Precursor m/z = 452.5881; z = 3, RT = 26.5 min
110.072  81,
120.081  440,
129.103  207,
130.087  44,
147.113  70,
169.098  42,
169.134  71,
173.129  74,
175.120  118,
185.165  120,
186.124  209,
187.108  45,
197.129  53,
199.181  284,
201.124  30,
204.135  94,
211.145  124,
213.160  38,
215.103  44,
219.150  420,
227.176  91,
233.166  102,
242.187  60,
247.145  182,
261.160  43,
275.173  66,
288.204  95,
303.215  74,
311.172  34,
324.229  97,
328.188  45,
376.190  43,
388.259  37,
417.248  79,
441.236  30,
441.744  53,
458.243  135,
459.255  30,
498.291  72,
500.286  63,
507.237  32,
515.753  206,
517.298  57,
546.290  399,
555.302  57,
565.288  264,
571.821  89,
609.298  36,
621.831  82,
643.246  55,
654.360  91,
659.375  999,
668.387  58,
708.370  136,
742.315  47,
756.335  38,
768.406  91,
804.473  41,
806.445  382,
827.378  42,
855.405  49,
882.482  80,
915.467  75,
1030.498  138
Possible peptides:
1. ILVDFNHELAGK | 90%
Mods: none | Monoisotopic mass: 1354.7245 Da | Precursor error: +13.2 ppm | Matched intensity: 39% | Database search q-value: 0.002 | Protein match: peptidylprolyl isomerase (slyD, Q6LZQ2) | Precursor neutral mass: 1354.742 Da | Residues the ladder does not order: none
Peak identities: imm(F) = 120.081; a2 = 199.181; y10++ = 565.288; y2-H2O = 186.124; y1-H2O = 129.103; y9++ = 515.753; y9 = 1030.498; y8++ = 458.243; y2 = 204.135; b2 = 227.176; y7 = 768.406; y6 = 654.360; y11++ = 621.831; imm(H) = 110.072; y8 = 915.467; y1 = 147.113; y3 = 275.173; y5 = 517.298; y2-NH3 = 187.108; int LVD = 328.188; y1-NH3 = 130.087; y7-NH3++ = 376.190; y4 = 388.259; y9-NH3++ = 507.237
Another precursor seems to contribute: VFIEELR/2 at m/z 453.26, with y1 = 175.120; b2 = 247.145; y2 = 288.204; y3 = 417.248; y4 = 546.290; y5 = 659.375; y6 = 806.445

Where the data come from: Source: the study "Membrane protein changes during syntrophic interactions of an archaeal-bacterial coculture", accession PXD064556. Species listed for the study: Nitratidesulfovibrio vulgaris str. Hildenborough and Methanococcus maripaludis S2. Sample details: material: whole cells; medium: CCMA medium, anaerobic, 37 °C; time: stationary phase. The digestion used trypsin. Mass spectrometer: Orbitrap Exploris 480. Fragmentation method: HCD.